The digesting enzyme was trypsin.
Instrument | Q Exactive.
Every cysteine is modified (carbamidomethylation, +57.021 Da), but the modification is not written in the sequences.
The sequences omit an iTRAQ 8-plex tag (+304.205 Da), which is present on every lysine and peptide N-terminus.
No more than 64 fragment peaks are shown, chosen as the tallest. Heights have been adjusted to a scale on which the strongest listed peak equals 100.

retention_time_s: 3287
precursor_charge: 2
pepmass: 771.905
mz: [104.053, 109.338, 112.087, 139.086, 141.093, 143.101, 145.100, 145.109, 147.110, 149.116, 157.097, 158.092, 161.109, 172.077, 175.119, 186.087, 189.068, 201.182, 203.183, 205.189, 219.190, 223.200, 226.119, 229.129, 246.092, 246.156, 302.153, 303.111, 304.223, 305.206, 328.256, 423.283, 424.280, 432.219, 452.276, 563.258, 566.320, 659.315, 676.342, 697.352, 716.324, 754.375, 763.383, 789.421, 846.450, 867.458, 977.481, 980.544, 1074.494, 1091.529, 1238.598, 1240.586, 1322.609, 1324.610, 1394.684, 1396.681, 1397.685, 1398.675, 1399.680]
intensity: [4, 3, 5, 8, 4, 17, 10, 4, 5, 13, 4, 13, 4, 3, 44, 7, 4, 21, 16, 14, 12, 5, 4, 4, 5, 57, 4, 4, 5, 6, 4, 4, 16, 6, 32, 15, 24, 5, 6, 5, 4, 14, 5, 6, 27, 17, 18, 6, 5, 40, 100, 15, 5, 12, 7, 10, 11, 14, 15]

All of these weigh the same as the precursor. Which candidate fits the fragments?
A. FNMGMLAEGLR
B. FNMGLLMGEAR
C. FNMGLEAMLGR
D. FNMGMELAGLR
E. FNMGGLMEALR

Selected: B, FNMGLLMGEAR. b and y ion matches: 9 for A, 15 for B, 11 for C, 9 for D and 9 for E.

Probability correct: 99%
Matched peaks:
- y1, 175.119
- y2, 246.156
- y4, 432.219
- y5, 563.258
- y6, 676.342
- y7, 789.421
- y8, 846.450
- y9, 977.481
- y10, 1091.529
- b1, 452.276
- b2, 566.320
- b3, 697.352
- b4, 754.375
- b5, 867.458
- b6, 980.544
- y1-NH3, 158.092
- y2-NH3, 229.129
- y6-NH3, 659.315
- y10-NH3, 1074.494
- a1, 424.280
- parent-NH3++, 763.383
- int MG, 189.068
- int MGL, 302.153
- int NMG, 303.111
- Imm-M, 104.053
- Imm-R-NH3, 112.087